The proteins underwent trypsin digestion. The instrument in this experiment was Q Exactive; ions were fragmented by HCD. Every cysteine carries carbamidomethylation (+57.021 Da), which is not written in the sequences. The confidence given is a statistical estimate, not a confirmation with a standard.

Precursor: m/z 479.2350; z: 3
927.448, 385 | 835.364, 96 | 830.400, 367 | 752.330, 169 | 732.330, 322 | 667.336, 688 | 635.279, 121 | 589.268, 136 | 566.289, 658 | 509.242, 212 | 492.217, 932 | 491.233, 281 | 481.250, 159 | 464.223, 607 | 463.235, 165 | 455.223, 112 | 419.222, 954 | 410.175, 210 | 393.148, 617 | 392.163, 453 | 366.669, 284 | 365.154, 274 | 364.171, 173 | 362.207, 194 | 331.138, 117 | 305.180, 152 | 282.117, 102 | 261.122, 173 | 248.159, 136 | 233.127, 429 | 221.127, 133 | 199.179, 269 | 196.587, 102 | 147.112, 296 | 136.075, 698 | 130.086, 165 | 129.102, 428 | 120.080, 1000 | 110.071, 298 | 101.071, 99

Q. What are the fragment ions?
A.
  101.071 a1
  110.071 imm. H
  120.080 imm. F
  129.102 y1-H2O
  130.086 y1-NH3
  136.075 imm. Y
  147.112 y1
  196.587 b4-H2O 2+
  233.127 internal PY-CO
  248.159 y2
  261.122 internal PY
  282.117 internal GSH
  305.180 y3
  392.163 b4-H2O
  393.148 b4-NH3
  410.175 b4
  419.222 y5
  455.223 y9-H2O 2+
  481.250 a5
  491.233 b5-H2O
  492.217 b5-NH3
  509.242 b5
  566.289 y6
  589.268 b6-NH3
  667.336 y7
  752.330 b7-NH3
  830.400 y8
  927.448 y9

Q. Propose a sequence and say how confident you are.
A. QGSHVPYTFGGGTK
Certainty: 0.99

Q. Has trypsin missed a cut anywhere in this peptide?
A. Missed cleavages: none.

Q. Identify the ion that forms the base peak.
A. The ion observed at m/z 120.080 is imm. F. It represents the immonium ion of phenylalanine.

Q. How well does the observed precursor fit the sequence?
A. -4.2 ppm, based on a calculated m/z of 479.2370.